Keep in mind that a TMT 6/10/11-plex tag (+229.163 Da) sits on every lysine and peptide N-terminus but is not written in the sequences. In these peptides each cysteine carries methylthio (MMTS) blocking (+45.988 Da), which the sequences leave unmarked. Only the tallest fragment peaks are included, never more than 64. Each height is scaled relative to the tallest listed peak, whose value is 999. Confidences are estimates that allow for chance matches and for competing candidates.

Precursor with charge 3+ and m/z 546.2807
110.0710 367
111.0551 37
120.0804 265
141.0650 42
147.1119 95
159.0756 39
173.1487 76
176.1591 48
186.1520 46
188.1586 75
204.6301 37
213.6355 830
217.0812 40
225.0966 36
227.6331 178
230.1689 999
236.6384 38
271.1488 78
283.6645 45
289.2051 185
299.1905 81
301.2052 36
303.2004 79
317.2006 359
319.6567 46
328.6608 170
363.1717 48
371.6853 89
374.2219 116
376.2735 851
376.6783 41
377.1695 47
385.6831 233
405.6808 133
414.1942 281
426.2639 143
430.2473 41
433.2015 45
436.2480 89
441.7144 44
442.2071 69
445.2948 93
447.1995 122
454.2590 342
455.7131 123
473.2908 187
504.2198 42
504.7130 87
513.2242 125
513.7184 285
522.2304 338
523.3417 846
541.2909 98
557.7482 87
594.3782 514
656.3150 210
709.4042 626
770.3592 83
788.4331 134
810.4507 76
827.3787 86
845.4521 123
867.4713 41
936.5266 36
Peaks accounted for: H immonium = 110.0710; F immonium = 120.0804; int. GT-H2O = 141.0650; int. GT = 159.0756; int. TD = 217.0812; int. HS = 225.0966; b(2)++ = 227.6331; whole tag = 230.1689; b(3)++ = 271.1488; a(1) = 289.2051; b(1) = 317.2006; b(4)-H2O++ = 319.6567; b(4)++ = 328.6608; y(1) = 376.2735; b(5)-H2O++ = 376.6783; b(5)-NH3++ = 377.1695; b(5)++ = 385.6831; b(6)-NH3++ = 405.6808; b(6)++ = 414.1942; a(2) = 426.2639; b(2)-H2O = 436.2480; b(2) = 454.2590; b(7)-H2O++ = 455.7131; b(8)-H2O++ = 513.2242; b(8)-NH3++ = 513.7184; b(8)++ = 522.2304; y(2) = 523.3417; b(3) = 541.2909; b(9)++ = 557.7482; y(3) = 594.3782; b(4) = 656.3150; y(4) = 709.4042; b(5) = 770.3592; y(5) = 810.4507; b(6) = 827.3787; y(6) = 867.4713
Best match: SHSDNGTDAFK - confident
Mods: only the fixed ones
Molecular formula: C64[13C]8H111N17[15N]2O24
Theoretical neutral mass: 1635.8258 Da
Error: -3.4 ppm
Backbone bonds with an ion: 10 of 10
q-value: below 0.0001
Observed mass: 1635.820 Da

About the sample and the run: Organisms in this study: Mus musculus and Rattus norvegicus. The study asks how soluble guanylyl cyclase (GC1) alpha subunit transfers nitrosothiols to other proteins (transnitrosation) under oxidative stress, including to oxidized thioredoxin 1 and RhoA. Cysteine S-nitrosation targets were identified by TMT-labelled quantitative proteomics with biotin-switch enrichment of modified peptides. Cleavage enzyme: trypsin. The data come from Q Exactive HF.